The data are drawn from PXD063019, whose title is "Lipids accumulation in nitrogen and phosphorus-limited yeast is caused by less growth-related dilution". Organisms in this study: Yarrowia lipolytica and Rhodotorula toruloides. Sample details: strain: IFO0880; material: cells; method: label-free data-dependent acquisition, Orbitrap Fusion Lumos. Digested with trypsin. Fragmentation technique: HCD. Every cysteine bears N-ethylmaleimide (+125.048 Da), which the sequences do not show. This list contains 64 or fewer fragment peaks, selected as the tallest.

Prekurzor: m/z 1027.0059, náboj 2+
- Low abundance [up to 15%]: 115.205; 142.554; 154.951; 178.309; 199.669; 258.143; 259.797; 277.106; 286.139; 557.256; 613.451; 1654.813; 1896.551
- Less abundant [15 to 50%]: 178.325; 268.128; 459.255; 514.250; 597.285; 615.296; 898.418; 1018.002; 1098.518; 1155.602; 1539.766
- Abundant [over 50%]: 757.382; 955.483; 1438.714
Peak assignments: 258.143 [a3], 268.128 [b3-H2O], 286.139 [b3], 459.255 [y4], 514.250 [b5], 597.285 [b6-H2O], 615.296 [b6], 757.382 [y7], 898.418 [b9], 955.483 [y9], 1018.002 [prec-H2O^2], 1098.518 [b11], 1155.602 [y11], 1438.714 [y14], 1539.766 [y15]
Possible peptides:
#1 PSTLDTPADSLPTPNSPSQK (0.90)
Calculated monoisotopic mass: 2052.0011 Da | Intensity explained: 81% | Bonds covered: 7 of 19 | Precursor neutral mass: 2051.997 Da